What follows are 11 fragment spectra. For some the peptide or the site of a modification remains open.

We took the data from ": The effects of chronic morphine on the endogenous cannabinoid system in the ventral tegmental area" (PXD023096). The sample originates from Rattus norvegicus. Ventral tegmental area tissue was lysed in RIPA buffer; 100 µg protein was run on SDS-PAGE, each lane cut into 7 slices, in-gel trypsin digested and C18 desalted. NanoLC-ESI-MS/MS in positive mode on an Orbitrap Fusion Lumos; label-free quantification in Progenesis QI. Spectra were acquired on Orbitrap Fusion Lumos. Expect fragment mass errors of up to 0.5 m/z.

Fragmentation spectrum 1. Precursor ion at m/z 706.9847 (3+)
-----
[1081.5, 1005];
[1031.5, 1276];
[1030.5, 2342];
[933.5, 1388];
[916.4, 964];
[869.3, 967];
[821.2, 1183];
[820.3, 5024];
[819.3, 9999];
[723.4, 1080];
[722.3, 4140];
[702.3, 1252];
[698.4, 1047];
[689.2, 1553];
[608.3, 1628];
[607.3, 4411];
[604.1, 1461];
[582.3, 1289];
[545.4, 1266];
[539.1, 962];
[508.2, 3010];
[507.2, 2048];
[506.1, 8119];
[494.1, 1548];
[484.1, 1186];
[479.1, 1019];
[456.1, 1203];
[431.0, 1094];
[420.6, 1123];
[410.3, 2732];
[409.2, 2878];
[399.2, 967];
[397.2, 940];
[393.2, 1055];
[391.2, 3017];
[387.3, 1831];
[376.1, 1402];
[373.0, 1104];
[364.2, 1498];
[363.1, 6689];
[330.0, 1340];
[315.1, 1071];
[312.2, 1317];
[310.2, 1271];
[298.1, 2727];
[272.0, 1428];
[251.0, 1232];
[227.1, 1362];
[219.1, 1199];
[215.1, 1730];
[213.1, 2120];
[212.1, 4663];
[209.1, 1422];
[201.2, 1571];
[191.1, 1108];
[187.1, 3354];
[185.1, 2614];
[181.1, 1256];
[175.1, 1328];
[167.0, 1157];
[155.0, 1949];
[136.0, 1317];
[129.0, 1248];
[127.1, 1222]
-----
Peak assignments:
y1	175.1
y3	409.2
y4	508.2
y5	607.3
y6	722.3
y8	933.5
y9	1030.5
b2	209.1
b3	376.1
b5	604.1
b10++	545.4
y8-NH3	916.4
b2-H2O	191.1
b4-H3PO4	391.2
b5-H3PO4	506.1
a2	181.1
y7 or b8-H3PO4	819.3
b5-H3PO4 13C	507.2
y5 13C	608.3
y6 13C	723.4
y9 13C	1031.5
Candidate: (-17.03)-QPS(+79.97)LDVDVGDPNPDVVSFR
Certainty: almost certain, 99%
Precursor mass error: +0.7 ppm | Taxon: Rattus norvegicus | Measured neutral mass: 2117.932 Da

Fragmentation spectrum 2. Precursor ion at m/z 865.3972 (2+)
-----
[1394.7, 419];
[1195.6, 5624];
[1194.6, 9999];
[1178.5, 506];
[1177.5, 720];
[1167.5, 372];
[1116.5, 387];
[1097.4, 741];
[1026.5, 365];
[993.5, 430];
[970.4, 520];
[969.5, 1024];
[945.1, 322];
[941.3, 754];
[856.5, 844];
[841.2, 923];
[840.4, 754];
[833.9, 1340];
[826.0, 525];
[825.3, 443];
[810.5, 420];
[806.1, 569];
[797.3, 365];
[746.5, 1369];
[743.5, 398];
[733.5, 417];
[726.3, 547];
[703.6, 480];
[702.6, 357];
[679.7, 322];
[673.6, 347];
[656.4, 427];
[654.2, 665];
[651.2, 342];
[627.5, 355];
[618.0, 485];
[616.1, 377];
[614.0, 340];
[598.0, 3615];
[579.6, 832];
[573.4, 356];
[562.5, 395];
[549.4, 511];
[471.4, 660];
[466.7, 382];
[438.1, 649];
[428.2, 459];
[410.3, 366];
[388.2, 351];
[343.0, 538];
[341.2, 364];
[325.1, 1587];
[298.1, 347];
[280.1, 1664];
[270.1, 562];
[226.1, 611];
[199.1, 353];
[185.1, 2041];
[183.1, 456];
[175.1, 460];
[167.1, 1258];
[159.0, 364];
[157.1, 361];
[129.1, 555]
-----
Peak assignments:
y1	175.1
y5	579.6
y6	726.3
y7	840.4
y8	969.5
y9	1097.4
y9++	549.4
y10	1194.6
y10++	598.0
y12	1394.7
y13++	746.5
y1-H2O	157.1
y10-NH3	1177.5
b4-H3PO4	325.1
b5-H3PO4	438.1
b7-H2O	743.5
parent-H2O++	856.5
y8 13C	970.4
y10-NH3 13C	1178.5
y10 13C	1195.6
Candidate: S(+79.97)APSIPKENFSCLTR
Certainty: highly likely, 95%
Precursor mass error: -6.2 ppm | Taxon: Rattus norvegicus | Measured neutral mass: 1728.780 Da

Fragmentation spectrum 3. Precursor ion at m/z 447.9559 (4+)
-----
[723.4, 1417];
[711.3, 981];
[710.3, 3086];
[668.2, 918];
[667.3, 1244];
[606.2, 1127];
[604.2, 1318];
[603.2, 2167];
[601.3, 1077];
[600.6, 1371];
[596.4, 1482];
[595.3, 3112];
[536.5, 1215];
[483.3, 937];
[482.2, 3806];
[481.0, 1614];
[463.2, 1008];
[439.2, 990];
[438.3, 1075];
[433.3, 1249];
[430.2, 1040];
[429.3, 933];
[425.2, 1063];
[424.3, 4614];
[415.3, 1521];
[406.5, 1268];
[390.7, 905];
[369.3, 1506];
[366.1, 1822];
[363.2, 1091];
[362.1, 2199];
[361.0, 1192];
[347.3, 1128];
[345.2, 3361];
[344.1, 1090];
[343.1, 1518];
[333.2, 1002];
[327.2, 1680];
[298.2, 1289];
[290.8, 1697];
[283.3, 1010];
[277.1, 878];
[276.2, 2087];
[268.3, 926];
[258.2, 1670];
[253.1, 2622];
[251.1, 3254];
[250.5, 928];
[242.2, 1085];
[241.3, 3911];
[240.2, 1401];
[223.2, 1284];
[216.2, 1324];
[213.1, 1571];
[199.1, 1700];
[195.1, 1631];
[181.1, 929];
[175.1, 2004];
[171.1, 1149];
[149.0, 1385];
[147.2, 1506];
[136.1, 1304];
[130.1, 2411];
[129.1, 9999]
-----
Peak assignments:
y1	175.1
y2	276.2
b2	216.2
y5-H3PO4	595.3
y6-H3PO4	710.3
y7-H3PO4++	424.3
b3-H2O	327.2
b3 or y3-H3PO4	345.2
y5-H3PO4 13C	596.4
y6-H3PO4 13C	711.3
Candidate: SKEEQELHDIHS(+79.97)TR
Certainty: more likely than not, 75%
Other contenders: SKEEQELHDIHST(+79.97)R - less likely, 15%; S(+79.97)KEEQELHDIHSTR - less likely, 5%
Taxon: Rattus norvegicus | Measured neutral mass: 1787.794 Da

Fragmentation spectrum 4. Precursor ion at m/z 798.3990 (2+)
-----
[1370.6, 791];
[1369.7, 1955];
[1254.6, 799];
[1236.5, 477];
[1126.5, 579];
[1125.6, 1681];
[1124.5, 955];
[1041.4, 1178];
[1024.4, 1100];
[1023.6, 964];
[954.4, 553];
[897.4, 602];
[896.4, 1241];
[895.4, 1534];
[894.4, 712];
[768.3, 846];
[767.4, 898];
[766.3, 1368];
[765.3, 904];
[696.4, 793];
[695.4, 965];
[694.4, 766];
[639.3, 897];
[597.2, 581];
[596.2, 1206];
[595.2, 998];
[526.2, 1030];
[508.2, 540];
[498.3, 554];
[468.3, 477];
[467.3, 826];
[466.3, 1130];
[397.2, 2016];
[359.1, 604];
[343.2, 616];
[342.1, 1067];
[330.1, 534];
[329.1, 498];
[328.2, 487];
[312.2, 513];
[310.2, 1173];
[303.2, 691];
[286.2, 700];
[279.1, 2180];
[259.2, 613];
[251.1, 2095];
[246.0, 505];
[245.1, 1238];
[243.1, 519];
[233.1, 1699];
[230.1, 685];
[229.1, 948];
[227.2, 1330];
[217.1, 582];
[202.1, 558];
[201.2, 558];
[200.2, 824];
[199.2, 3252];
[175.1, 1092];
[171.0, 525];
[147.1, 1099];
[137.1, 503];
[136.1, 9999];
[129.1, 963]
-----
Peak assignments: nothing assigned
Candidate: unknown
Measured neutral mass: 1594.783 Da

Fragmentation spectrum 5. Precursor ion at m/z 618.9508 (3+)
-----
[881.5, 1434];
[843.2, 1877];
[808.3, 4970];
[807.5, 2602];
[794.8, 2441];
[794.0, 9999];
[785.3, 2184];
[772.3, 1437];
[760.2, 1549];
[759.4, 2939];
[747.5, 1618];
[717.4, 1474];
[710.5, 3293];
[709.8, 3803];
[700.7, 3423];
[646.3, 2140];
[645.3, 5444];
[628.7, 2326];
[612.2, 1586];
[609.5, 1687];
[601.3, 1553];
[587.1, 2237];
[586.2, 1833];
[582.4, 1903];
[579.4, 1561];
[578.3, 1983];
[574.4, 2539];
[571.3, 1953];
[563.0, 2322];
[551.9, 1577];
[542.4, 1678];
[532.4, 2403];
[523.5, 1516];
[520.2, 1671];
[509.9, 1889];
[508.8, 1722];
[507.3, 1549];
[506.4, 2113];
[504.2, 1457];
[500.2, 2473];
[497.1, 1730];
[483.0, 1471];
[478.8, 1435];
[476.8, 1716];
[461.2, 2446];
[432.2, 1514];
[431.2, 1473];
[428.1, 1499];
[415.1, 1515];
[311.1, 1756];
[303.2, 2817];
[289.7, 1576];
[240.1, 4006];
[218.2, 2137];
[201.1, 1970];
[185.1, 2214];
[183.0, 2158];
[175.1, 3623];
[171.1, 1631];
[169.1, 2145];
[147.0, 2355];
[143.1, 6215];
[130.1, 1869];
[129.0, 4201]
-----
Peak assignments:
y1	175.1
y2	303.2
y3	432.2
y5	747.5
y7++	509.9
y8++	574.4
y10++	645.3
y11++	709.8
y12++	759.4
b2	171.1
y13-H3PO4++	794.0
b3-H3PO4	240.1
a2	143.1
Candidate: AVS(+79.97)VEAAERDWEEKR
Certainty: almost certain, 99%
Precursor mass error: -0.2 ppm | Taxon: Rattus norvegicus | Measured neutral mass: 1853.831 Da

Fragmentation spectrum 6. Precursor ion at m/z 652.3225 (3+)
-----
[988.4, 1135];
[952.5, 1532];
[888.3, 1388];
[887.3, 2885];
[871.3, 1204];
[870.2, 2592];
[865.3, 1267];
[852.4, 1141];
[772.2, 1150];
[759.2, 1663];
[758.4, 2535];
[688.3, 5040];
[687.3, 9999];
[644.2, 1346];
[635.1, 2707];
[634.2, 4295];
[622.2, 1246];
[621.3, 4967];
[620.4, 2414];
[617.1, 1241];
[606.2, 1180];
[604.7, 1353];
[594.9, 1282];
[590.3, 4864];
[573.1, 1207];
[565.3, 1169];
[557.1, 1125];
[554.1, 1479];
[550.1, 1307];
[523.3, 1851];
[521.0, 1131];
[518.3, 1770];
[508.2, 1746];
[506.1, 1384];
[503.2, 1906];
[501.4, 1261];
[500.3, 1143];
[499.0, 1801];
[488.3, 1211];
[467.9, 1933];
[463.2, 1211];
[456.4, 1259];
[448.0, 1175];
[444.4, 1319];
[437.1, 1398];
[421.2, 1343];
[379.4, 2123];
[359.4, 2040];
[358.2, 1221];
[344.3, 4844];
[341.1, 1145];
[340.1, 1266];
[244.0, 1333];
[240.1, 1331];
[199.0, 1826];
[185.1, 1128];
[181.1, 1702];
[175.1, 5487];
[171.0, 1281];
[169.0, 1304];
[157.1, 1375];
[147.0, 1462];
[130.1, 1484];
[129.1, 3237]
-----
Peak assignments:
y1	175.1
y4	503.2
y5	590.3
y6	687.3
y6++	344.3
y7	758.4
y8	887.3
y8++	444.4
y9	988.4
b2-NH3	199.0
b7-H3PO4++	358.2
b13-H3PO4++	634.2
b8 or y16++	870.2
y6 13C	688.3
y8 13C	888.3
Candidate: KSTS(+79.97)IDTGPTEAPSSLKR
Certainty: about even, 40%
Other contenders: KS(+79.97)TSIDTGPTEAPSSLKR - less likely, 35%; KST(+79.97)SIDTGPTEAPSSLKR - less likely, 15%; KSTSIDT(+79.97)GPTEAPSSLKR - less likely, 10%
Taxon: Rattus norvegicus | Measured neutral mass: 1953.946 Da

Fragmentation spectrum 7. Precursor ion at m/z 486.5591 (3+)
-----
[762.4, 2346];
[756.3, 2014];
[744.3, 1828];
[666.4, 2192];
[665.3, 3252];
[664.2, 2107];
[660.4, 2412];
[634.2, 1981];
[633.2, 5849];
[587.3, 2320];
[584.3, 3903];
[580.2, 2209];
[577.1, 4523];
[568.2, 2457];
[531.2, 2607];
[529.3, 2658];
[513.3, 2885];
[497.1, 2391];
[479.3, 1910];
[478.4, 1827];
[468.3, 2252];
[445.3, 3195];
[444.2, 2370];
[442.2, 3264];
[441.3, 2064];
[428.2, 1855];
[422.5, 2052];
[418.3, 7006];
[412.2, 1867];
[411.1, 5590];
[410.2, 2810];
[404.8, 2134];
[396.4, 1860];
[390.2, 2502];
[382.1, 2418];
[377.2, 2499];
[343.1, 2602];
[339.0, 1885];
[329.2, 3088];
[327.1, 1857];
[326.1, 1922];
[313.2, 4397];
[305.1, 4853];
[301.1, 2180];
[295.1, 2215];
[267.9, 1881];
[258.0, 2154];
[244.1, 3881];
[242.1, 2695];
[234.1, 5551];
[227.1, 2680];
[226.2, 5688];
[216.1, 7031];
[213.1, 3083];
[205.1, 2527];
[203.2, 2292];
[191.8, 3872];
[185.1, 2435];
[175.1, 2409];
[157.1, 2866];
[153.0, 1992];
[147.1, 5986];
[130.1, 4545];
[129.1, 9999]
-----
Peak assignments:
y1	147.1
y2	234.1
y3	305.1
y4	418.3
y6	633.2
y7	762.4
b2	244.1
b3	411.1
b10++	577.1
y1-H2O	129.1
y5-NH3	529.3
b3-H3PO4	313.2
b3-H3PO4++	157.1
b4-H3PO4	410.2
b5-H3PO4	497.1
a2	216.1
b3 13C	412.2
y6 13C	634.2
Candidate: SRS(+79.97)PSTESQLASK
Certainty: highly likely, 90%
Precursor mass error: -0.3 ppm | Taxon: Rattus norvegicus | Measured neutral mass: 1456.655 Da

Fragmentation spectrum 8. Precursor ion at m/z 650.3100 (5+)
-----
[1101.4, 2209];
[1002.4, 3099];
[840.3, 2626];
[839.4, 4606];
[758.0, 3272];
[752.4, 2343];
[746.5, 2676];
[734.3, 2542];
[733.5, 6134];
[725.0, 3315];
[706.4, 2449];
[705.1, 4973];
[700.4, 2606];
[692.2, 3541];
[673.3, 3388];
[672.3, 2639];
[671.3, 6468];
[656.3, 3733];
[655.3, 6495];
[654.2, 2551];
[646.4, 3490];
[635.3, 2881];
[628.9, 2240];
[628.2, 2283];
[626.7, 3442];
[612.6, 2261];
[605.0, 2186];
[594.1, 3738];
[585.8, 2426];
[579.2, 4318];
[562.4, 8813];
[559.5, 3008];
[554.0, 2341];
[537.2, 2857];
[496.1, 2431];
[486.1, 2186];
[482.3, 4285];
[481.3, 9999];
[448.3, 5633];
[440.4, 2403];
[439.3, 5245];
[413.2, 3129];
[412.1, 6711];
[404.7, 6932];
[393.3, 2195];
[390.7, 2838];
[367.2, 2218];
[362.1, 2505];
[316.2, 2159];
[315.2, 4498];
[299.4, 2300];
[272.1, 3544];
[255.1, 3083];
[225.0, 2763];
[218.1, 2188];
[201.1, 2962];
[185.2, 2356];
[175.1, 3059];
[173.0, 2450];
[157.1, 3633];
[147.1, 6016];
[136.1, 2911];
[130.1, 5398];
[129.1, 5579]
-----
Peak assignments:
y1	147.1
y2	218.1
y3	315.2
y5	579.2
b6	671.3
b7++	404.7
b8++	448.3
b10++	562.4
b12++	655.3
b13++	705.1
b14++	733.5
b16++	839.4
b20+++	706.4
y2-NH3	201.1
y5-H3PO4	481.3
b6-NH3	654.2
a1 or y1-H2O	129.1
b6 13C	672.3
Candidate: RPSTNDHSLDEGVGLVHSNTATEHIPS(+79.97)PAK via the M+1 peak
Certainty: almost certain, 98%
Taxon: Rattus norvegicus | Measured neutral mass: 3246.514 Da (M+1 peak)

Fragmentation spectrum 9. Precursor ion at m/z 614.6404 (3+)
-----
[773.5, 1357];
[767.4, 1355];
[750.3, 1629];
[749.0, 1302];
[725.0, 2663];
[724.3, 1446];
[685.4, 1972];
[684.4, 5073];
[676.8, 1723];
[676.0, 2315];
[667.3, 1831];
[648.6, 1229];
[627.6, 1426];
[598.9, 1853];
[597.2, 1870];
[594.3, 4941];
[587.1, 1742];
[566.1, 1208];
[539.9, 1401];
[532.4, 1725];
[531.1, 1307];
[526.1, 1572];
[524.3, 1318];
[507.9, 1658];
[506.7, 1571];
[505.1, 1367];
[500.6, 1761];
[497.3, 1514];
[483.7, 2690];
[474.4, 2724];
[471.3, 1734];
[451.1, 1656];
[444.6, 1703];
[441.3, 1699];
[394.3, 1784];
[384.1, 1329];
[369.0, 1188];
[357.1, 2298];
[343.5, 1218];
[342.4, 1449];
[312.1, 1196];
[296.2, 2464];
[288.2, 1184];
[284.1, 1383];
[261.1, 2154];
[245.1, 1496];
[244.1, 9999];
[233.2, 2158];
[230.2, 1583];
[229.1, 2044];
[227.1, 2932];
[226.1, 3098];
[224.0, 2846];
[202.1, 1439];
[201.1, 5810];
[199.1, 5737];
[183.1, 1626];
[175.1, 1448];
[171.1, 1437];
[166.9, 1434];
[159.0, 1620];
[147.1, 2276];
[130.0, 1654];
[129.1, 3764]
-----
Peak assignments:
y1	147.1
y2	244.1
y3	357.1
y6	684.4
y10++	597.2
y13++	725.0
y1-H2O	129.1
y2-H2O	226.1
y7-H3PO4	767.4
b3-H3PO4	296.2
a2	199.1
y6-NH3 or y12-H2O++	667.3
y6 13C	685.4
Candidate: LLS(+79.97)PGTSKIT(+79.97)PTELPK
Certainty: more likely than not, 80%
Other contenders: LLSPGT(+79.97)SKIT(+79.97)PTELPK - less likely, 5%; LLSPGTS(+79.97)KIT(+79.97)PTELPK - less likely, 5%
Taxon: Rattus norvegicus | Measured neutral mass: 1840.899 Da

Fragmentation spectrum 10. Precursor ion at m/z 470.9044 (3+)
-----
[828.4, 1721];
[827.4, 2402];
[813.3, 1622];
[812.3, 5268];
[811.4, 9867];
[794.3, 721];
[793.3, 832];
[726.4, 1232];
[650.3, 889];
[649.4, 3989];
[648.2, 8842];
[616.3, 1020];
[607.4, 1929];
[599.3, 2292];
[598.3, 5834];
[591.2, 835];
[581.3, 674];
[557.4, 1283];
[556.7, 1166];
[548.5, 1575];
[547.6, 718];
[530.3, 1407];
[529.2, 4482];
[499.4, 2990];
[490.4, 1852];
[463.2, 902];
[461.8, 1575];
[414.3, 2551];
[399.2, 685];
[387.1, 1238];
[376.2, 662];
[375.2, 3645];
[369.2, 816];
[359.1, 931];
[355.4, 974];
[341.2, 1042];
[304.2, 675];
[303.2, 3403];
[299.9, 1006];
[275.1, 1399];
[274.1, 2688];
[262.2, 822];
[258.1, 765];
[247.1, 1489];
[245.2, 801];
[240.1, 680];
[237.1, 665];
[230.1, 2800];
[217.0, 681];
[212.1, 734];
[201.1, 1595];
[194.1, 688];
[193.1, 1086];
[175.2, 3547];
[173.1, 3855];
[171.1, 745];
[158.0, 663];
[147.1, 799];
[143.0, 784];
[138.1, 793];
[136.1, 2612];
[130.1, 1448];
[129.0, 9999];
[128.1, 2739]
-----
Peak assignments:
y1	175.2
y2	303.2
y4	529.2
y7++	463.2
y9++	548.5
b2	201.1
b9++	490.4
y1-NH3	158.0
y5-H3PO4	598.3
y6-H3PO4	726.4
y7-H3PO4	827.4
y9-H3PO4++	499.4
y11-H3PO4++	607.4
a2	173.1
y7-H3PO4++ or y3-H2O	414.3
y4 13C	530.3
y5-H3PO4 13C	599.3
Candidate: VTDGITKS(+79.97)PEKR
Certainty: more likely than not, 70%
Other contenders: VTDGIT(+79.97)KSPEKR - less likely, 30%
Taxon: Rattus norvegicus | Measured neutral mass: 1409.691 Da

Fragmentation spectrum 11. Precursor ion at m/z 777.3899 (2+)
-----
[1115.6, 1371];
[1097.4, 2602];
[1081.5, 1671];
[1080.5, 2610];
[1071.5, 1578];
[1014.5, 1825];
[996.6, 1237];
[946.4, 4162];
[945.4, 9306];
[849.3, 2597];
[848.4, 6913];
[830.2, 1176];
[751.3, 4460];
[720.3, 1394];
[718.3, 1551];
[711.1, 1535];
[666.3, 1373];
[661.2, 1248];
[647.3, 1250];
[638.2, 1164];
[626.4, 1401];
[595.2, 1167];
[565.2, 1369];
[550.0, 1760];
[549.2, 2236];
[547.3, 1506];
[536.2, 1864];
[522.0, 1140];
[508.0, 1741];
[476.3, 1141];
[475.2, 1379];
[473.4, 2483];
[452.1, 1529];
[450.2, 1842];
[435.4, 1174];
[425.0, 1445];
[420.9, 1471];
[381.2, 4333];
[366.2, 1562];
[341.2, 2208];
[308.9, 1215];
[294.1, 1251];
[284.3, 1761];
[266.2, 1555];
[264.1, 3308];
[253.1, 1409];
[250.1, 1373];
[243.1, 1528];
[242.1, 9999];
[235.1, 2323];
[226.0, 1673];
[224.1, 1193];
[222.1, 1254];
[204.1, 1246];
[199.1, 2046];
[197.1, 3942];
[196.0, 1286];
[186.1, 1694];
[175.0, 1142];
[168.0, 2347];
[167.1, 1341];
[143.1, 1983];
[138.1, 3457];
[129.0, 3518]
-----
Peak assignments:
y2	284.3
y3	381.2
y4	452.1
y7	751.3
y8	848.4
y9	945.4
y9++	473.4
b2	143.1
b3	242.1
b4	341.2
y1-H2O	129.0
y2-H2O	266.2
y5-NH3	536.2
y10-H3PO4	1014.5
y11-H3PO4	1115.6
b3-H2O	224.1
y8 13C	849.3
y9 13C	946.4
Candidate: AAVVTS(+79.97)PPPTTAPHK
Certainty: highly likely, 90%
Other contenders: AAVVT(+79.97)SPPPTTAPHK - less likely, 10%
Precursor mass error: +0.1 ppm | Taxon: Rattus norvegicus | Measured neutral mass: 1552.765 Da